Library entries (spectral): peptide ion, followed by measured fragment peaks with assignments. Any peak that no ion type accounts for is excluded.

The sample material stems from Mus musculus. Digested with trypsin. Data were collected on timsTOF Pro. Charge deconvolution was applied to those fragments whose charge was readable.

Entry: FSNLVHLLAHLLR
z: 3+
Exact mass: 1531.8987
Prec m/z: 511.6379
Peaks
(251.150 0.042) = internal HL
(315.163 0.051) = internal SNL
(322.186 0.039) = internal LAH
(349.152 0.071) = b3
(350.217 0.154) = internal LVH
(401.286 0.115) = y3
(538.344 0.289) = y4
(609.383 0.442) = y5
(705.438 0.041) = y6-NH3
(722.466 0.757) = y6
(811.444 0.054) = b7
(835.549 0.688) = y7
(972.610 1.000) = y8
(1071.675 0.313) = y9
(1184.757 0.133) = y10
(1298.802 0.207) = y11
(1367.817 0.141) = y12-H2O
(1385.833 0.540) = y12
Conf.: 99%

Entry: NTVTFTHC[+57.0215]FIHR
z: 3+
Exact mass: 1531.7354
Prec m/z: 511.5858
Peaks
(312.175 0.055) = y2
(425.259 0.044) = y3
(435.212 0.155) = y6 2+
(572.328 0.209) = y4
(732.360 0.532) = y5
(869.415 0.278) = y6
(970.465 0.536) = y7
(1099.526 0.091) = y8-H2O
(1117.533 0.527) = y8
(1218.580 1.000) = y9
(1299.631 0.049) = y10-H2O
(1317.648 0.543) = y10
(1418.697 0.141) = y11
Conf.: 99%

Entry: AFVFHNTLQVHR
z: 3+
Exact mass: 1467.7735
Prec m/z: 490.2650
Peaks
(353.154 0.082) = internal HNT
(365.189 0.086) = internal QVH
(384.199 0.214) = internal VFH
(411.244 0.428) = y3
(493.764 0.088) = y8-H2O 2+
(522.279 0.080) = y4-NH3
(539.304 0.771) = y4
(602.308 0.153) = b5
(652.388 0.259) = y5
(753.435 0.562) = y6
(817.398 0.254) = b7
(867.477 1.000) = y7
(1004.539 0.894) = y8
(1134.572 0.132) = y9-NH3
(1151.603 0.699) = y9
(1233.644 0.120) = y10-NH3
(1250.670 0.590) = y10
Conf.: 99%

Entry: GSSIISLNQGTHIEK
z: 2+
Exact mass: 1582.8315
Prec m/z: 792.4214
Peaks
(317.180 0.065) = a4
(327.166 0.106) = b4-H2O
(345.176 0.124) = b4
(389.244 0.033) = y3
(430.265 0.091) = a5
(440.248 0.074) = b5-H2O
(458.259 0.094) = b5
(509.274 0.079) = y4-NH3
(526.296 0.030) = y4
(527.287 0.071) = b6-H2O
(545.295 0.039) = b6
(563.797 0.019) = y10 2+
(640.364 0.058) = b7-H2O
(684.364 0.130) = y6
(772.415 0.018) = b8
(812.428 0.037) = y7
(926.468 0.278) = y8
(1039.555 0.102) = y9
(1126.581 0.444) = y10
(1239.666 0.178) = y11
(1352.747 0.042) = y12
(1583.838 1.000) = parent
Conf.: 99%

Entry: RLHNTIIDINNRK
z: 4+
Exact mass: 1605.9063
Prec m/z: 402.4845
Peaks
(242.196 0.126) = a2
(270.191 0.120) = b2
(379.254 0.175) = a3
(400.231 0.316) = y3-NH3
(407.249 0.664) = b3
(417.255 0.323) = y3
(493.297 0.131) = y8 2+
(514.274 0.710) = y4-NH3
(521.292 0.659) = b4
(531.299 0.944) = y4
(594.344 0.389) = a5
(604.330 0.596) = b5-H2O
(622.340 1.000) = b5
(644.382 0.450) = y5
(707.429 0.279) = a6
(718.401 0.147) = b6-NH3
(735.424 0.409) = b6
(759.410 0.924) = y6
(872.493 0.440) = y7
Conf.: 99%